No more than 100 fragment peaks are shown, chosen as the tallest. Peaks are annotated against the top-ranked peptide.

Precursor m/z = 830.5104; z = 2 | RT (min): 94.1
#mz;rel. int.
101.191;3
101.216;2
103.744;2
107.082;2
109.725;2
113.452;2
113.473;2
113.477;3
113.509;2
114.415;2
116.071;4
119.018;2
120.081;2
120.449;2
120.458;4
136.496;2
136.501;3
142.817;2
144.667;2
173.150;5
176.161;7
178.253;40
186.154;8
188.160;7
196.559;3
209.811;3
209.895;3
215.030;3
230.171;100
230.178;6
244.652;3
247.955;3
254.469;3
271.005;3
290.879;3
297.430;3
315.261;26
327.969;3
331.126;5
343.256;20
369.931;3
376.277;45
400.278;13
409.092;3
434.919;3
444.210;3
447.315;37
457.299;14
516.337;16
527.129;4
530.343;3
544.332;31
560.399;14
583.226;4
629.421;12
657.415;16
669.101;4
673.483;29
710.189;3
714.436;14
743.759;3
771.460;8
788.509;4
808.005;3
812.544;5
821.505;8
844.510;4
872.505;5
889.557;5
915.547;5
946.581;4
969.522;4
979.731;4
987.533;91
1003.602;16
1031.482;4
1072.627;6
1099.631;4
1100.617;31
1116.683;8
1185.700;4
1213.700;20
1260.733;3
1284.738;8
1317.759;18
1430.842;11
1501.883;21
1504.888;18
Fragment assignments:
m/z 376.277: y1+ +K[+229.1629]
m/z 447.315: y2+ +A
m/z 560.399: y3+ +I
m/z 673.483: y4+ +I
m/z 788.509: y5+ +D
m/z 889.557: y6+ +T
m/z 946.581: y7+ +G
m/z 1003.602: y8+ +G
m/z 1116.683: y9+ +L
m/z 1260.733: y11+ +GS
m/z 1317.759: y12+ +G
m/z 343.256: b1+ +[+229.1629]-L
m/z 400.278: b2+ +G
m/z 457.299: b3+ +G
m/z 544.332: b4+ +S
m/z 657.415: b5+ +L
m/z 714.436: b6+ +G
m/z 771.460: b7+ +G
m/z 872.505: b8+ +T
m/z 987.533: b9+ +D
m/z 1100.617: b10+ +I
m/z 1213.700: b11+ +I
m/z 1284.738: b12+ +A
m/z 1185.700: y10-H2O+
m/z 969.522: b9-H2O+
m/z 315.261: a1+
m/z 516.337: a4+
m/z 629.421: a5+
m/z 844.510: a8+
m/z 1072.627: a10+
m/z 821.505: p-H2O++
m/z 331.126: int. GGTD
m/z 230.171: tag ion
Best hit: [+229.1629]-LGGSLGGTDIIAK[+229.1629]
Confidence: 0.99
Elemental formula: C68[13C]8H132N16[15N]2O22 | Theoretical neutral mass: 1658.9973 Da | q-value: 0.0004 | Observed mass: 1659.006 Da | Residues whose order the peaks leave open: none

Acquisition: Material from Desulfitobacterium hafniense DCB-2 was analysed. Conditions of this sample: strain: DCB-2; material: cells; extract: OFF-Gel peptide fraction; fraction: 06. The protease used was trypsin. Note that the data were acquired on Orbitrap Fusion Lumos with HCD fragmentation.